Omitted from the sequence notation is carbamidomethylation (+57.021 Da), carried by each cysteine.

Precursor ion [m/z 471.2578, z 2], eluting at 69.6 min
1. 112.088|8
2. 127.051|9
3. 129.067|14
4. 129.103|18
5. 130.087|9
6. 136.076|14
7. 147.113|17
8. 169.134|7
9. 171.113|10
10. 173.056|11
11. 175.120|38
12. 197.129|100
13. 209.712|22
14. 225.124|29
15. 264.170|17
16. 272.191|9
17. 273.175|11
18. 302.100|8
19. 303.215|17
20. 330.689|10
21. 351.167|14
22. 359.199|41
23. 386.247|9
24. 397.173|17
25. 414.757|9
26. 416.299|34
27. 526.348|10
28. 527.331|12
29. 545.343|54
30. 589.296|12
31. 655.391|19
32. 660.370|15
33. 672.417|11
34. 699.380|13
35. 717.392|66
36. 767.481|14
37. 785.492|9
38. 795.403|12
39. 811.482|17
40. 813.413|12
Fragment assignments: immonium R-NH3 (112.088) | y1-H2O (129.103) | y1-NH3 (130.087) | y1 (147.113) | internal-IG (171.113) | internal-GD (173.056) | a2 (197.129) | b2 (225.124) | y4-H2O^2 (264.170) | y4^2 (273.175) | internal-GDE (302.100) | y2 (303.215) | y5^2 (330.689) | y6^2 (359.199) | b4 (397.173) | y3 (416.299) | y4-H2O (527.331) | y4 (545.343) | y5 (660.370) | y6-H2O (699.380) | y6 (717.392) | b7 (795.403)
Candidate: (-17.03)-QIGDELRK
Match confidence: very strong, 99%
Mods: cyclisation to pyroglutamate on the N-terminus
Precursor mass error: +3.5 ppm
Share of listed intensity explained: 68%
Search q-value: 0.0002
Protein: aldehyde dehydrogenase (NAD(+)) (Aldh7A1, Q8SXQ1)
Residues: 114-121
Observed mass: 940.501 Da

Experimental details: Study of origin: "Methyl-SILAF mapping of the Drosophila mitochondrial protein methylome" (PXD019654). Sample organism: Drosophila melanogaster. The peptides result from digestion with trypsin. Fragmented by HCD.